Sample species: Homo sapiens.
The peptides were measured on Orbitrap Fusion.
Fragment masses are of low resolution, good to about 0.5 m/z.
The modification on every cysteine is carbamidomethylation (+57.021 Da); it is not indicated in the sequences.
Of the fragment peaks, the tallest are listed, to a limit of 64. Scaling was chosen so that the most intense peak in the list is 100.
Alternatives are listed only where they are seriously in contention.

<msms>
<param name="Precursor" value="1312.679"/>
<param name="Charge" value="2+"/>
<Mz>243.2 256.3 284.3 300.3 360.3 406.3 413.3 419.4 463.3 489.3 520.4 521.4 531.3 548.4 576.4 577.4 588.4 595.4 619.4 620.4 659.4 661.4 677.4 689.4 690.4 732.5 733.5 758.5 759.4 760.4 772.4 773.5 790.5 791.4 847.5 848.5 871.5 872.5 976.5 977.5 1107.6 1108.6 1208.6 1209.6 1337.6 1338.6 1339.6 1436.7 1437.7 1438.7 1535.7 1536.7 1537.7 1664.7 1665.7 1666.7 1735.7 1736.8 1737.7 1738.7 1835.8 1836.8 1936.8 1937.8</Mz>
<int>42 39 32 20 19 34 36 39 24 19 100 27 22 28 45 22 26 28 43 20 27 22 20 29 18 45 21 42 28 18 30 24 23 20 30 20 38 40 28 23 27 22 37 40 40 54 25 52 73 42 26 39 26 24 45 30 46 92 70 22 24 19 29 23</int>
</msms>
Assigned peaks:
| m/z | ion |
|---|---|
| 256.3 | y2 or a3 |
| 284.3 | b3 |
| 413.3 | b4 |
| 419.4 | y3 |
| 520.4 | y4 |
| 521.4 | y4 isotope |
| 548.4 | a5 |
| 576.4 | b5 |
| 577.4 | b5 isotope |
| 619.4 | y5 |
| 620.4 | y5 isotope |
| 661.4 | a6 |
| 689.4 | b6 |
| 732.5 | y6 |
| 733.5 | y6 isotope |
| 772.4 | b7-H2O |
| 790.5 | b7 |
| 847.5 | y7 |
| 848.5 | y7 isotope |
| 871.5 | b8-H2O |
| 976.5 | y8 |
| 1107.6 | y9 |
| 1108.6 | y9 isotope |
| 1208.6 | y10 |
| 1337.6 | y11 |
| 1436.7 | y12 |
| 1535.7 | y13 |
| 1664.7 | y14 |
| 1735.7 | y15 |
Match: GILEYLTVAEVVETMEDLVTYTK[+8.0142] [confident, 99%]
Chemical formula: C112[13C]6H190N22[15N]2O40S
Theoretical neutral mass: 2623.3434 Da
Share of listed intensity explained: 46%
Cleavages seen: 18 of 22
From protein: Vinculin (VCL, P18206)
Protein positions: 140-162
Taxon: Homo sapiens
Measured neutral mass: 2623.343 Da
Order not shown by the fragments: G1-L3, Y21-K23